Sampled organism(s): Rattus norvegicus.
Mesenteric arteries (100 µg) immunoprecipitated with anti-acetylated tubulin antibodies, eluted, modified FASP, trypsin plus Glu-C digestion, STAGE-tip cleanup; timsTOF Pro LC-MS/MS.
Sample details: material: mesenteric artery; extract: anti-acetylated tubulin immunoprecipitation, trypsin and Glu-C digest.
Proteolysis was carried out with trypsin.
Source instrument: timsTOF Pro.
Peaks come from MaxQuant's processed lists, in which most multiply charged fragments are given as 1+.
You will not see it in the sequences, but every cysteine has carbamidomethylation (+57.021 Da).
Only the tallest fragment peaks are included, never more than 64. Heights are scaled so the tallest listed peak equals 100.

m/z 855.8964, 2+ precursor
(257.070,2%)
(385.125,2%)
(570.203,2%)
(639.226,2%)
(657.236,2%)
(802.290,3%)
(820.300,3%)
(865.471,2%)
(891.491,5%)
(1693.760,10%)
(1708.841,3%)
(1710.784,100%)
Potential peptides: {"SKSNNYATYYADSVK": 0.60, "none of these": 0.40}
Measured neutral mass: 1709.778 Da
Ion assignments: no ion series assigned